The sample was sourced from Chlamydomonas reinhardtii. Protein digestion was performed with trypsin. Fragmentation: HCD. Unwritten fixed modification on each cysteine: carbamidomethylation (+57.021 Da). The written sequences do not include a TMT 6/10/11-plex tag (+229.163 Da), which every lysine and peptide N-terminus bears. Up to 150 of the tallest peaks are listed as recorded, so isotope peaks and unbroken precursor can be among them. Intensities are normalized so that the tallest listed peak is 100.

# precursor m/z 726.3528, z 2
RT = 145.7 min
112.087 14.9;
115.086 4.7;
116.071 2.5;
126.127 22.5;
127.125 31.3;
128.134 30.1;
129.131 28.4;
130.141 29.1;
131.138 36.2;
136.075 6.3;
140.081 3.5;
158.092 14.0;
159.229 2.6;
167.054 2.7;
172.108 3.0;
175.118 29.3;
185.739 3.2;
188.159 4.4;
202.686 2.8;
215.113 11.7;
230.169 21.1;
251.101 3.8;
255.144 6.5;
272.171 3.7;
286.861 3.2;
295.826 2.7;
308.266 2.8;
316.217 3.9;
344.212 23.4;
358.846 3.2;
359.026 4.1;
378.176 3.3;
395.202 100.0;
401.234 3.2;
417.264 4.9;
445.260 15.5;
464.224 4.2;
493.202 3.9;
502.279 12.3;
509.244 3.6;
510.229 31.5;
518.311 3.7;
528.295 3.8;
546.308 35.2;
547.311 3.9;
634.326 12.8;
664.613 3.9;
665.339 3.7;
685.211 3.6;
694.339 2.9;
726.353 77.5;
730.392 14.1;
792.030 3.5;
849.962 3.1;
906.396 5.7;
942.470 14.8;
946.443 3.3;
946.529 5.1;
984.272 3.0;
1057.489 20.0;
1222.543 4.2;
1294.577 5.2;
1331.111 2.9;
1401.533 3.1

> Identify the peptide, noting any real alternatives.
NTTPSPDN(+0.98)YGR
Certainty: 99%

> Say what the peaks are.
175.118 is y1+ +R, 395.202 is y3+ +YG, 510.229 is y4+ +N(+0.98), 906.396 is y8+, 344.212 is b1+ +N, 445.260 is b2+ +T, 546.308 is b3+ +T, 730.392 is b5+ +PS, 942.470 is b7+ +PD, 1057.489 is b8+ +N(+0.98), 158.092 is y1-NH3+, 215.113 is y2-NH3+, 378.176 is y3-NH3+, 493.202 is y4-NH3+, 528.295 is b3-H2O+, 316.217 is a1+, 417.264 is a2+, 518.311 is a3+, 726.353 is precursor++, 112.087 is imm. R-NH3, 136.075 is imm. Y, 230.169 is cleaved tag, 126.127 is reporter, 127.125 is reporter, 128.134 is reporter, 129.131 is reporter, 130.141 is reporter, 131.138 is reporter, 547.311 is b3+ 13C

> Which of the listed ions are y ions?
y1, y3, y4 and y8.